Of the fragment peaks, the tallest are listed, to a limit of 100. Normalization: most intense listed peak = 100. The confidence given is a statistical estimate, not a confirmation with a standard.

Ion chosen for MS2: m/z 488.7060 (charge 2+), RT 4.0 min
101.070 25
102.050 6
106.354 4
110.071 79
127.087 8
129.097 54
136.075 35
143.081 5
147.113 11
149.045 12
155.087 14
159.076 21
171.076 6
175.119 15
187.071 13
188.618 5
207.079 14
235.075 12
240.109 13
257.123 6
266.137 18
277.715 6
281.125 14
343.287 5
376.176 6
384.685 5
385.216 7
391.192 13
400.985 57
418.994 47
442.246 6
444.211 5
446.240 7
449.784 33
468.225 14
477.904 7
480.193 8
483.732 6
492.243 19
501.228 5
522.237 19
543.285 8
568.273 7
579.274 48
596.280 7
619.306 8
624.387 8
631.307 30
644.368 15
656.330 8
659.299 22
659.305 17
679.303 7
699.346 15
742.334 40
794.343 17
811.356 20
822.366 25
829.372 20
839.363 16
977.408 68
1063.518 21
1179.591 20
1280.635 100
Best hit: M(ox)SYSTSER (confidence 99%)
Mods: oxidation on M1; Chemical formula: C38H61N11O17S; Bond coverage: 6 of 7; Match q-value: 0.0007; Observed mass: 975.397 Da; Order taken from the database: S6-E7
Assignments: 579.274 y5 | 742.334 y6 | 136.075 immonium Y | 811.356 y7-18 | 829.372 y7 | 492.243 y4 | 175.119 y1 | 207.079 a2 | 391.192 y3 | 235.075 b2 | 480.193 parent-17^2 | 171.076 b2-64

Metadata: Enzymatic digestion was performed using trypsin.